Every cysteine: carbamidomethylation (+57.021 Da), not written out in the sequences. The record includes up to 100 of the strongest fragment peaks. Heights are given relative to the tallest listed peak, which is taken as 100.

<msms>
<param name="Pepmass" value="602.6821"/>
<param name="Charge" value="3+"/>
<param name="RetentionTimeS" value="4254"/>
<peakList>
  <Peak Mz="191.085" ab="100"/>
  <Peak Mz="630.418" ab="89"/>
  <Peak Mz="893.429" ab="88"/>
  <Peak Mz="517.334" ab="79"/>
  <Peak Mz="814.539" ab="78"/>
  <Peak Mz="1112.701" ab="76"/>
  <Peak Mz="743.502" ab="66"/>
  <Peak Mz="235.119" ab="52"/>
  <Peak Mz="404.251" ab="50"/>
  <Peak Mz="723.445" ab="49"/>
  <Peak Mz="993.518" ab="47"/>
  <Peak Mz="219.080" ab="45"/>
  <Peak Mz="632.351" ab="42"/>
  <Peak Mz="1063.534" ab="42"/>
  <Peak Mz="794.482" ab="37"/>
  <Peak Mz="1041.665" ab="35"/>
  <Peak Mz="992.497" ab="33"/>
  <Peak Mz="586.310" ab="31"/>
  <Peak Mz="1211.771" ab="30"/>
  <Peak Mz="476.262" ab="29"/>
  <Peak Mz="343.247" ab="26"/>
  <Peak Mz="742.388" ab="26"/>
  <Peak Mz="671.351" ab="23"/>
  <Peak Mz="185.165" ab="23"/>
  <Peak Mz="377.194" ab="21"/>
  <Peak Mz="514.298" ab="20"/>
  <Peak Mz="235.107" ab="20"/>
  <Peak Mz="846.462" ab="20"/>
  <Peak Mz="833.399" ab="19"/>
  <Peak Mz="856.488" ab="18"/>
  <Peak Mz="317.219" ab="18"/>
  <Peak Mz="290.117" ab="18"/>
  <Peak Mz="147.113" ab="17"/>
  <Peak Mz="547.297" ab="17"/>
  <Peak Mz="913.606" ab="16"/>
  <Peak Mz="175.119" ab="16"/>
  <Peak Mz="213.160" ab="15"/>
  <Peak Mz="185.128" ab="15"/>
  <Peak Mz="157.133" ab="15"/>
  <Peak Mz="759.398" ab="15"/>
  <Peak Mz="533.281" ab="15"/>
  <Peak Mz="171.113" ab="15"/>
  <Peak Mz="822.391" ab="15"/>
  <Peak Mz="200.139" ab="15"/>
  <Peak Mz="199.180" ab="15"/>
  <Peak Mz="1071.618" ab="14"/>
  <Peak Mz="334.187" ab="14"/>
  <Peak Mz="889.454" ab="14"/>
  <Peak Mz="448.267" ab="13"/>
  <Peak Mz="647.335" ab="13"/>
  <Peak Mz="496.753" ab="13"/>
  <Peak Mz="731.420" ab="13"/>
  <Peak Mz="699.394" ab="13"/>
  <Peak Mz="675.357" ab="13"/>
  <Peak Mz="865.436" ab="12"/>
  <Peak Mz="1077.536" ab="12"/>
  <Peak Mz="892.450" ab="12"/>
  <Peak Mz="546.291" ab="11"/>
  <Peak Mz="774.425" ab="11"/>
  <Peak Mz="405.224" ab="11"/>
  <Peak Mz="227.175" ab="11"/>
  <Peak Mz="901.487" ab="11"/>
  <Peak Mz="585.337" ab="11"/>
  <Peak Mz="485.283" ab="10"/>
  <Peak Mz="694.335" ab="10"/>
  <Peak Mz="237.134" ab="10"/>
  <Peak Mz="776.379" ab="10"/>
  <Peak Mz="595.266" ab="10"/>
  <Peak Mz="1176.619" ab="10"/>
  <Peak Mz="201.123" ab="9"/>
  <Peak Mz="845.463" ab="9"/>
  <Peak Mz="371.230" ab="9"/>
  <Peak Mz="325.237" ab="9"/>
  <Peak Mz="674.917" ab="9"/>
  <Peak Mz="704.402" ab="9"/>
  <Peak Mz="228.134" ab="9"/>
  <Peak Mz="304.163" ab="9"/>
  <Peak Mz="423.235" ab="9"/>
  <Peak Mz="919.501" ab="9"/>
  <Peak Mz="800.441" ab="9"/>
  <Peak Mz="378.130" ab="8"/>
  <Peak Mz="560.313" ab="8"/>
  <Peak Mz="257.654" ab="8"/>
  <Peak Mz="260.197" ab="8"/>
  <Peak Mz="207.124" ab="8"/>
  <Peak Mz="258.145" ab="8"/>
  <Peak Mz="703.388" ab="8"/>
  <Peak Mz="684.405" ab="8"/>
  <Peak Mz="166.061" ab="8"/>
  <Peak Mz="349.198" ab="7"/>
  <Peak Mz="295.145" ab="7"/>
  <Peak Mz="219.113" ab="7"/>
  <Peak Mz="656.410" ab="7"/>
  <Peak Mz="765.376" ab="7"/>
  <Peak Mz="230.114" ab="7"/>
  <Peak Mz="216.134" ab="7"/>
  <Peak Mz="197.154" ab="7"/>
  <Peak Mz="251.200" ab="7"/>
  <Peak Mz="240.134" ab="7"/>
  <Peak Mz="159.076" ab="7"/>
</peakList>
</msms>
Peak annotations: y_1+ (147.113), AL-CO internal (157.133), VA internal (171.113), AL internal (185.128), a_2+ (191.085), LL-CO internal (199.180), IS internal (201.123), PH-CO internal (207.124), b_2+ (219.080), LL internal (227.175), VAG internal (228.134), PH internal (235.119), HV internal (237.134), AAP internal (240.134), ISG internal (258.145), y_2+ (260.197), b_3+ (290.117), y_3+ (317.219), PHV internal (334.187), LISG internal (371.230), AAPH internal (377.194), y_4+ (404.251), APHV internal (405.224), b_11++ (496.753), y_5+ (517.334), PHVAGA internal (533.281), b_6+ (595.266), y_6+ (630.418), y_14++ (674.917), b_7+ (694.335), y_15++ (723.445), y_7+ (743.502), b_8+ (765.376), y_17++ (794.482), y_8+ (814.539), b_9+ (822.391), a_10+ (865.436), b_10+ (893.429), y_9+ (913.606), b_11+ (992.497), y_11+ (1041.665), b_12+ (1063.534), y_12+ (1112.701), b_13+ (1176.619), y_13+ (1211.771)
First choice: SMAAPHVAGAVALLISGLK, high
Formula: C81H140N22O22S
Monoisotopic mass: 1805.0233 Da
Error: +0.6 ppm
Matched intensity: 63%
Cleavages seen: 17 of 18
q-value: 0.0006
Source protein: Tripeptidyl-peptidase 2 (TppII, Q9V6K1)
Location: 549-567
Neutral mass: 1805.024 Da
Cleavage: one end was not made by the enzyme

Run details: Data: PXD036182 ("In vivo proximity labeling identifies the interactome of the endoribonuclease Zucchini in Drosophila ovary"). Sampled organism(s): Drosophila melanogaster. Sample details: material: ovary; genotype: transgenic Zucchini-TurboID; treatment: bait: Zucchini-TurboID; extract: streptavidin-enriched biotinylated peptides. Proteins were subjected to digestion with trypsin. The peptide ions were fragmented by HCD; the mass spectrometer was Orbitrap Eclipse.